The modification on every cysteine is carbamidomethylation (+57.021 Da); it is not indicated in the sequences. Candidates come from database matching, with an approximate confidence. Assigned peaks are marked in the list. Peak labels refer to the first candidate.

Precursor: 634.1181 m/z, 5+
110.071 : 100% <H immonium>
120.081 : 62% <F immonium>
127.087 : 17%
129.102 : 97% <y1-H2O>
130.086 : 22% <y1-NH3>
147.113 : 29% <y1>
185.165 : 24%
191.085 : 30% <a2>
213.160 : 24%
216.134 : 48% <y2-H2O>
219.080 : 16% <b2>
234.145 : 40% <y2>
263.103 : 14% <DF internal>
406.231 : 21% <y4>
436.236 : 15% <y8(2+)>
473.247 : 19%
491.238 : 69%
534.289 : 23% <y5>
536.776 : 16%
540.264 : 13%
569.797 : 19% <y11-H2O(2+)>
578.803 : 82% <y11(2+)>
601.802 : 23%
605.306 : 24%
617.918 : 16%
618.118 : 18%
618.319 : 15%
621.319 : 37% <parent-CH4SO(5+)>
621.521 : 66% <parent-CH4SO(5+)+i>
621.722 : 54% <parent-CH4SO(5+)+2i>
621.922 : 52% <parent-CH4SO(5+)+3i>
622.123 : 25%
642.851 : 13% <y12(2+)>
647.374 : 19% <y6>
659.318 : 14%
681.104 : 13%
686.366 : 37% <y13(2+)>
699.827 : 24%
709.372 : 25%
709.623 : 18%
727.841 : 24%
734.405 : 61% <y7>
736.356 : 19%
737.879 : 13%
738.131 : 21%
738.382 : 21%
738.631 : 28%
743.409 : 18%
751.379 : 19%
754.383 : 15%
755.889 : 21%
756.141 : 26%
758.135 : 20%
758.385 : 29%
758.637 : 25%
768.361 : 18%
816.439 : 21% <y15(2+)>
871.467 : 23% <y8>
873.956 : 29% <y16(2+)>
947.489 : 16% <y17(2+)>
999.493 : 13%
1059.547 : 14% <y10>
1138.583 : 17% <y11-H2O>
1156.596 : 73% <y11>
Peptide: M(ox)ADIGIRDFTHFDFISKPSTHSIQTASK
Confidence in the match: confident, 99%
Calculated mass: 3165.5553 Da
Mass error: -0.4 ppm
Explained intensity: 61%
Backbone bonds with an ion: 15 of 27
Neutral mass: 3165.554 Da
Residues the ladder does not order: M1-A2, D3-H11, F14-I15, S19-T20, T25-A26

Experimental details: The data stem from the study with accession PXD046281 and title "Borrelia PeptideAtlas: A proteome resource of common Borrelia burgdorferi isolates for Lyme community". The biological source of the sample is Borreliella burgdorferi.